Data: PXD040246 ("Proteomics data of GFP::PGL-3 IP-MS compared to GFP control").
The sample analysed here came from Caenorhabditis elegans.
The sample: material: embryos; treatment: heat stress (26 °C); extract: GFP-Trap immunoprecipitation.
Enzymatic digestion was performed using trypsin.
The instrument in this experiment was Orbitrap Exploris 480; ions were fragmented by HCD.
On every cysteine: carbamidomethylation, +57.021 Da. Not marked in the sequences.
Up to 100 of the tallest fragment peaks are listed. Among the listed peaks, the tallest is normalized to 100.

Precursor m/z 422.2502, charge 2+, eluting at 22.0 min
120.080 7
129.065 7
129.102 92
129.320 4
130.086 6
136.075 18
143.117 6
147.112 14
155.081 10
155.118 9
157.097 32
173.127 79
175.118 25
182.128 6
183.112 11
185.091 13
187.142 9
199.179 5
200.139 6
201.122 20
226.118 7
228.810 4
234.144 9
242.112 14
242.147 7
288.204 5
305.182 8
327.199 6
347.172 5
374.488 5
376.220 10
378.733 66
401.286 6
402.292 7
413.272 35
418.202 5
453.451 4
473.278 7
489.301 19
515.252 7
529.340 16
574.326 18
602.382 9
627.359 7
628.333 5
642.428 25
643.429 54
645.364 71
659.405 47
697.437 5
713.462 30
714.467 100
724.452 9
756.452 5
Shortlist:
- SPGLLAASK [99%]
Theoretical neutral mass: 842.4862 Da; Intensity explained: 34%; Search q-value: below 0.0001; Protein match: Regulator of G-protein signaling rgs-11 (rgs-11, O45524); Location: 137-145; Species: Caenorhabditis elegans; Neutral mass: 842.486 Da; Order taken from the database: none
Ions assigned:
m/z 147.112: y1 +K
m/z 234.144: y2 +S
m/z 305.182: y3 +A
m/z 376.220: y4 +A
m/z 489.301: y5 +L
m/z 602.382: y6 +L
m/z 659.405: y7 +G
m/z 756.452: y8 +P
m/z 378.733: y8++
m/z 185.091: b2 +SP
m/z 242.112: b3 +G
m/z 129.102: y1-H2O
m/z 130.086: y1-NH3
m/z 157.097: a2